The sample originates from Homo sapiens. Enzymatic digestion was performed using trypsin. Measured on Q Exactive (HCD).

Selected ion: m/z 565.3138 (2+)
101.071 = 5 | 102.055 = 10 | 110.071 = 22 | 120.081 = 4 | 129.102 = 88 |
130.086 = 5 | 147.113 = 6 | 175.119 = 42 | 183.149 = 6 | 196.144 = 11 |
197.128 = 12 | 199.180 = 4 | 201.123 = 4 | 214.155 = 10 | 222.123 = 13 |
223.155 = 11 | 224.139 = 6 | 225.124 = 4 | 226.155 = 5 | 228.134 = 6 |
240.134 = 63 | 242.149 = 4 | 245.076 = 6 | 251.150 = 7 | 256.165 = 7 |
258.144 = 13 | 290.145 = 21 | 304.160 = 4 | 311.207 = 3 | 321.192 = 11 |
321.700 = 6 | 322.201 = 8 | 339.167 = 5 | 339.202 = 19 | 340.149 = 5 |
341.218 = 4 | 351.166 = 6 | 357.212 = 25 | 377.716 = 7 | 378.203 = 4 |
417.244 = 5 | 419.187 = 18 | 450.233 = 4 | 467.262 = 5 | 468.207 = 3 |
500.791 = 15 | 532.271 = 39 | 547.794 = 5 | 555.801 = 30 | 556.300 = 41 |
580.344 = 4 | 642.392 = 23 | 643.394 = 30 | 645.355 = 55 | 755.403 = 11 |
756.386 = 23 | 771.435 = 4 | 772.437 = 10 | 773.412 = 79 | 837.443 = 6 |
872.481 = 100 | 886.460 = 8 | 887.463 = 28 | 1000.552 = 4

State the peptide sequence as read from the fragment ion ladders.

The precursor is at m/z 565.3138, its charge is 2+, and its neutral mass is 1128.613 Da.

The y series goes from the C-terminus, and its starting value is water plus a proton (19.018):
y1 175.119: +156.101 = R
y2 290.145: +115.026 = D
y3 419.187: +129.042 = E
y4 532.271: +113.084 = L/I
y5 645.355: +113.084 = L/I
y6 773.412: +128.057 = Q
y7 872.481: +99.069 = V
From the last y ion to the whole peptide (MH+): 257.14 = a mass that would fit E + K, or R + T

The b ions, taken from the N-terminus, build up from a proton (1.007):
b2 258.144: +257.137 = a mass that would fit E + K, or R + T
b3 357.212: +99.068 = V

Sequence with mass gaps: <gap 257.137>VQLLEDR. Leu and Ile weigh the same, so both are written L.

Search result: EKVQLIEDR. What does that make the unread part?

- EK: calculated 257.138, observed 257.137
Peptide mass: 1128.614 Da (calculated).

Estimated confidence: 99%
Fragment ions:
| m/z | ion |
|---|---|
| 872.481 | y7 |
| 773.412 | y6 |
| 240.134 | b2-H2O |
| 645.355 | y5 |
| 175.119 | y1 |
| 532.271 | y4 |
| 357.212 | b3 |
| 756.386 | y6-NH3 |
| 290.145 | y2 |
| 339.202 | b3-H2O |
| 419.187 | y3 |
| 500.791 | y8^2+ |
| 258.144 | b2 |
| 755.403 | y6-H2O |
| 214.155 | int. QL-CO |
| 102.055 | a1 |
| 228.134 | int. VQ |
| 245.076 | int. ED |
| 101.071 | immonium Q |
| 467.262 | b4-H2O |
| 242.149 | int. QL |
| 378.203 | y6-H2O^2+ |
| 341.218 | int. VQL |
| 580.344 | b5-H2O |